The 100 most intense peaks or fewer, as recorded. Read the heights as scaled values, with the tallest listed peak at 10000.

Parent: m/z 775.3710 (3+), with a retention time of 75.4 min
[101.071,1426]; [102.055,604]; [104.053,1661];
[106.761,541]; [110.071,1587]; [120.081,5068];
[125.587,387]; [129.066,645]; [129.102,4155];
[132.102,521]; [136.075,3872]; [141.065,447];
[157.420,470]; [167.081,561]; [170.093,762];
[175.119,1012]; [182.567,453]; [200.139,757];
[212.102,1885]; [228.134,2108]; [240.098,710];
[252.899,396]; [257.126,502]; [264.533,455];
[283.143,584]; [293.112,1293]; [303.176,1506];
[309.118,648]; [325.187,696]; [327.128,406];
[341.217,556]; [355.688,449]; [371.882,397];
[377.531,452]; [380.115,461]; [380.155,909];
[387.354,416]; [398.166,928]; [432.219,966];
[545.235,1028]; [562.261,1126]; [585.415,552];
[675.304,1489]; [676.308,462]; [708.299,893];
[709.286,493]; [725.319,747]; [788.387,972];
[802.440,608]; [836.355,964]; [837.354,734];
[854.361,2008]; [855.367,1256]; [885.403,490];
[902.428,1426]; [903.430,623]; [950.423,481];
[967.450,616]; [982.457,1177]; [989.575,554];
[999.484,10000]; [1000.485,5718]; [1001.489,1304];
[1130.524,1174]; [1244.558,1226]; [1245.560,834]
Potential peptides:
  QQSAFYEILNMPNLNEEQR [confident]
Modifications: none | Calculated mass: 2323.0903 Da | Mass error: +0.4 ppm | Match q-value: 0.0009 | From protein: Immunoglobulin G-binding protein A (spa, P38507) | Location: 104-122 | Organism: Staphylococcus aureus | Precursor neutral mass: 2323.091 Da | Termini: one end was not made by the enzyme
Annotation: 101.071: a1; 102.055: imm(E); 104.053: imm(M); 120.081: imm(F); 136.075: imm(Y); 175.119: y1; 200.139: int(LN-CO); 212.102: int(PN); 228.134: int(LN); 240.098: b2-NH3; 257.126: b2; 293.112: int(YE); 303.176: y2; 325.187: int(PNL); 327.128: b3-NH3; 341.217: int(ILN); 398.166: b4-NH3; 432.219: y3; 545.235: b5-NH3; 562.261: b5; 675.304: y5; 676.308: y5 13C; 708.299: b6-NH3; 725.319: b6; 788.387: y6; 836.355: b7-H2O; 837.354: b7-H2O 13C; 854.361: b7; 855.367: b7 13C; 885.403: y7-NH3; 902.428: y7; 903.430: y7 13C; 950.423: b8-NH3; 967.450: b8; 982.457: y8-NH3; 999.484: y8; 1000.485: y8 13C; 1001.489: y8 13C2; 1130.524: y9; 1244.558: y10; 1245.560: y10 13C

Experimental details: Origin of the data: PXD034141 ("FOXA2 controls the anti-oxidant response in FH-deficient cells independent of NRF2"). The material is from Mus musculus. The enzyme used for digestion was trypsin. Spectra were recorded on Q Exactive HF using HCD fragmentation.